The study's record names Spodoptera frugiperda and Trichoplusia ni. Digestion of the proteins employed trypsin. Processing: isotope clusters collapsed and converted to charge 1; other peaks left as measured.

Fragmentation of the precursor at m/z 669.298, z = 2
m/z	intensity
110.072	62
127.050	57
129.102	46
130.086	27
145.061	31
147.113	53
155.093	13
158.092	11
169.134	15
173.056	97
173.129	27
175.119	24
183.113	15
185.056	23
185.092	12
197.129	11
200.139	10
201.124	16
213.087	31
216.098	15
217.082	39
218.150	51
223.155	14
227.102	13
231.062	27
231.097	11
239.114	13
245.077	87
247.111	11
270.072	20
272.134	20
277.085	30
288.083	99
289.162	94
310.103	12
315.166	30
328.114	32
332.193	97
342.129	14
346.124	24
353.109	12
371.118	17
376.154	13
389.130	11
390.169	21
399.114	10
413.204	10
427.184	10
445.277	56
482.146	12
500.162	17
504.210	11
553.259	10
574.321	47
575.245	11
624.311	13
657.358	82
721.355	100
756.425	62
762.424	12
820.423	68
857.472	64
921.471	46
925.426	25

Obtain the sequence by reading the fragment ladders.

The precursor m/z of 669.298 at charge 2+ translates to a neutral mass of 1336.581 Da.

y-ion ladder, read starting at the C-terminus, from H2O plus a proton (19.018):
y1 147.113: +128.095 = K
y2 218.150: +71.037 = A
y3 332.193: +114.043 = N
y4 445.277: +113.084 = L/I
y5 574.321: +129.044 = E
y6 721.355: +147.034 = M(+15.99)
y7 820.423: +99.068 = V
y8 921.471: +101.048 = T
The whole peptide (MH+) lies 416.12 above the last y ion, matching an unresolved gap

b series, N-terminal end first, starting from the mass of a proton (1.007):
b2 173.056: +172.049 = a gap (could be D + G, in either order)
b3 288.083: +115.027 = D

b 288.083 plus y 921.471 differs from the neutral mass plus two protons by 129.04 = E

From these steps alone: <gap 172.049>DETVM(ox)ELNAK. Leu and Ile weigh the same, so both are written L.

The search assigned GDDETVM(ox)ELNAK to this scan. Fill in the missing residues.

172.049 = GD (calculated 172.048)
The peptide's calculated mass is 1336.582 Da.

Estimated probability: 99%
Assigned peaks:
| m/z | ion |
|---|---|
| 721.355 | y6 |
| 288.083 | b3 |
| 173.056 | b2 |
| 332.193 | y3 |
| 245.077 | DE internal |
| 657.358 | y6-CH4SO |
| 820.423 | y7 |
| 857.472 | y8-CH4SO |
| 756.425 | y7-CH4SO |
| 445.277 | y4 |
| 147.113 | y1 |
| 218.150 | y2 |
| 574.321 | y5 |
| 129.102 | y1-H2O |
| 921.471 | y8 |
| 217.082 | DE-CO internal |
| 328.114 | DET-H2O internal |
| 145.061 | a2 |
| 213.087 | ET-H2O internal |
| 277.085 | M(ox)E internal |
| 315.166 | y3-NH3 |
| 130.086 | y1-NH3 |
| 231.062 | DD internal |
| 346.124 | DET internal |
| 390.169 | M(ox)EL internal |
| 270.072 | b3-H2O |
| 500.162 | b5-H2O |
| 201.124 | y2-NH3 |
| 376.154 | VM(ox)E internal |
| 504.210 | M(ox)ELN internal |
| 231.097 | ET internal |
| 247.111 | VM(ox) internal |
| 200.139 | y2-H2O |
| 399.114 | b4-H2O |